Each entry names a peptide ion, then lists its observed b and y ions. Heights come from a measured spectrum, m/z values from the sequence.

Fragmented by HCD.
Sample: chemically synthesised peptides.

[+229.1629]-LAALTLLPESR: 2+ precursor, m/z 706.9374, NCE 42
175.119 42 y1
262.151 100 y2
343.254 50 b1
391.194 1 y3
414.291 35 b2
485.328 32 b3
488.246 20 y4
598.413 19 b4
601.330 5 y5
699.460 28 b5
714.414 4 y6
812.544 11 b6
815.462 6 y7
925.628 5 b7
928.546 5 y8
999.583 6 y9
1070.620 10 y10

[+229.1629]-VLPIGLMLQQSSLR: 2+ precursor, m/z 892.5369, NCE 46
175.119 24 y1
288.203 5 y2
329.239 100 b1
375.235 5 y3
442.323 32 b2
462.267 5 y4
539.375 2 b3
590.326 3 y5
652.460 2 b4
709.481 11 b5
718.384 2 y6
822.565 6 b6
831.468 2 y7
953.606 3 b7
962.509 2 y8
1132.614 4 y10
1245.698 1 y11
1342.751 5 y12

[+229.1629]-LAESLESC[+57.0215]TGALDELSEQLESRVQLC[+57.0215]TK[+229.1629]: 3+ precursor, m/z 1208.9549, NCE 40
343.254 100 b1
376.276 40 y1
414.291 63 b2
477.323 28 y2
543.334 99 b3
610.853 34 y8++
630.366 99 b4
637.354 35 y3
731.916 6 y10++
743.450 49 b5
750.438 29 y4
795.945 9 y11++
860.467 11 y12++
872.493 72 b6
878.497 26 y5
903.983 11 y13++
959.525 22 b7
960.525 34 y14++
977.565 17 y6
1025.046 29 y15++
1082.559 8 y16++
1119.555 15 b8
1220.698 16 y8
1277.625 10 b10
1348.662 16 b11

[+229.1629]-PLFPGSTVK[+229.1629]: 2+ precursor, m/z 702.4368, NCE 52
327.223 18 b1
376.276 59 y1
440.307 100 b2
475.344 16 y2
576.392 7 y3
587.375 23 b3
663.424 6 y4
720.445 7 y5
741.450 1 b5
817.498 15 y6
828.482 1 b6

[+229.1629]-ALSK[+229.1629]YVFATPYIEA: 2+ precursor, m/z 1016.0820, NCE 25
301.207 3 b1
332.182 4 y3
592.298 54 y5
634.394 9 b7++
669.913 17 b8++
693.345 11 y6
720.437 97 b9++
850.495 80 b11++
907.037 100 b12++
971.558 100 b13++
1010.519 6 y9
1120.713 12 b6
1267.781 9 b7
1338.819 13 b8
1439.866 48 b9

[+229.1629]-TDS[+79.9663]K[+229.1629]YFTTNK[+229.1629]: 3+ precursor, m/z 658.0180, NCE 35
331.218 20 b1
376.276 61 y1
446.245 100 b2
490.319 32 y2
567.286 6 b5++
591.366 51 y3
680.405 45 y7++
692.414 52 y4
763.905 5 y8++
839.482 35 y5
1002.546 21 y6

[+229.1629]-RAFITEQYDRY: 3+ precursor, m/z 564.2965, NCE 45
182.081 27 y1
193.639 74 b1++
229.158 22 b2++
302.692 39 b3++
338.182 100 y2
409.758 17 b5++
453.209 53 y3
457.308 12 b2
474.279 38 b6++
538.309 40 b7++
604.377 22 b3
616.273 34 y4
677.354 12 b9++
744.331 19 y5
873.374 13 y6
947.551 23 b6
974.421 12 y7

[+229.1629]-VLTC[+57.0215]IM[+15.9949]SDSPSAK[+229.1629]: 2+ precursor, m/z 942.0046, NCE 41
329.239 100 b1
376.276 45 y1
442.323 55 b2
447.313 25 y2
534.345 8 y3
543.370 35 b3
631.398 59 y4
703.401 37 b4
718.430 52 y5
816.485 15 b5
833.457 12 y6
920.489 13 y7

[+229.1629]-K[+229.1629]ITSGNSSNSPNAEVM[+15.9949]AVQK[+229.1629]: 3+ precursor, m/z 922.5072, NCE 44
294.218 13 b1++
350.760 11 b2++
376.276 99 y1
401.284 16 b3++
444.800 11 b4++
473.310 24 b5++
504.334 100 y2
530.332 57 b6++
573.848 32 b7++
587.428 90 b1
603.403 56 y3
617.364 18 b8++
700.512 31 b2
717.901 14 b10++
801.560 17 b3
823.449 6 b12++
888.592 11 b4
945.613 15 b5
1059.656 27 b6
1146.688 10 b7
1233.720 11 b8
1347.763 18 b9
1434.795 5 b10

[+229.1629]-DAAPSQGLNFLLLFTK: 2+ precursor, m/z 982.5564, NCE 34
147.113 16 y1
248.160 34 y2
345.197 32 b1
395.229 40 y3
416.234 30 b2
487.271 100 b3
508.313 24 y4
584.324 30 b4
621.397 14 y5
671.356 14 b5
734.481 4 y6
799.415 36 b6
856.436 48 b7
881.549 6 y7
969.520 38 b8
995.592 20 y8
1083.563 42 b9
1108.677 4 y9
1230.632 34 b10
1343.716 28 b11
1456.800 18 b12
1477.841 8 y13
1569.884 8 b13
1716.952 4 b14

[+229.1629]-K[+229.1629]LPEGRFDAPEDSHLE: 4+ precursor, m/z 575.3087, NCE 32
148.060 9 y1
261.145 19 y2
294.218 6 b1++
350.760 10 b2++
380.582 3 b6+++
398.203 4 y3
413.682 2 y7++
463.807 11 b4++
467.947 53 b8+++
485.235 10 y4
491.626 11 b9+++
523.977 3 b10+++
566.991 10 b11+++
605.333 100 b12+++
634.344 91 b13+++
680.030 11 b14+++
686.810 2 y12++
701.416 7 b8++
736.935 3 b9++
826.358 2 y7
897.395 3 y8
907.496 10 b12++
951.012 13 b13++